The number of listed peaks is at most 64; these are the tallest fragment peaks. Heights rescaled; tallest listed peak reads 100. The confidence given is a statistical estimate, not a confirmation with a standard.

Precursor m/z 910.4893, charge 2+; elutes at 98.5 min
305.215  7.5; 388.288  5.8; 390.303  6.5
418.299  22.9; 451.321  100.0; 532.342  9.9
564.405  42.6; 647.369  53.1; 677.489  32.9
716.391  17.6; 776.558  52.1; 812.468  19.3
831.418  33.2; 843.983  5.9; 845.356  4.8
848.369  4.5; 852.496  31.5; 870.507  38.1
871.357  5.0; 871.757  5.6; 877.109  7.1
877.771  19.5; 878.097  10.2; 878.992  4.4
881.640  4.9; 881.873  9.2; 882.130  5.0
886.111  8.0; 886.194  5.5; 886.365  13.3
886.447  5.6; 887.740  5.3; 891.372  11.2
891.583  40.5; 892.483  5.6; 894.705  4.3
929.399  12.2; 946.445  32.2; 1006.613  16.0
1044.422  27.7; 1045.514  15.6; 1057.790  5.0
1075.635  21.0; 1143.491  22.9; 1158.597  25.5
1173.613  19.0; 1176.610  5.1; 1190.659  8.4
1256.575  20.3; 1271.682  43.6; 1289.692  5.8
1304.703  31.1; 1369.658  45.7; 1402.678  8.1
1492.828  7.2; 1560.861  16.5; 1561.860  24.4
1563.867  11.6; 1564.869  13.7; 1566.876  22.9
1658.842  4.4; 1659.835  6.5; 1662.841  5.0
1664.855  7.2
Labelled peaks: 305.215 -> tag ion, 390.303 -> a1, 418.299 -> b1, 451.321 -> y1, 532.342 -> b2, 564.405 -> y2, 647.369 -> b3, 677.489 -> y3, 716.391 -> b4-H3PO4, 776.558 -> y4, 831.418 -> b5-H3PO4, 891.583 -> y5, 929.399 -> b5, 946.445 -> b6-H3PO4, 1006.613 -> y6, 1044.422 -> b6, 1045.514 -> b7-H3PO4, 1075.635 -> y7-H3PO4, 1143.491 -> b7, 1158.597 -> b8-H3PO4, 1173.613 -> y7, 1190.659 -> y8-H3PO4, 1256.575 -> b8, 1271.682 -> b9-H3PO4, 1304.703 -> y9-H3PO4, 1369.658 -> b9, 1402.678 -> y9
Putative IDs:
#1 [TMTpro]-INDS[Phospho]DDVLIK[TMTpro]: 99%
PTMs: a TMTpro tag on the N-terminus, phosphorylation on S4 and a TMTpro tag on K10
Precursor mass error: +0.8 ppm
Explained intensity: 67%
Bonds covered: 9 of 9
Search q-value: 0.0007
Precursor neutral mass: 1818.964 Da

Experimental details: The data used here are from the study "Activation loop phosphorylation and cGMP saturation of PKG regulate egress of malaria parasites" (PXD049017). The sample originates from Plasmodium falciparum 3D7. Sample details: strain: 3D7; material: schizonts; treatment: compound 2 for 2 h then washout for 15 min; extract: phosphopeptides (SMOAC TiO2 and Fe-NTA), high pH reversed-phase fraction; tmt mix: PKG-GFP control, pkg T695A and pkg T695E lines (rapamycin treated), 3 biological x 2 technical replicates; fraction: 4. The proteins had been digested by trypsin. The measurements used Orbitrap Eclipse as the mass spectrometer and CID for fragmentation.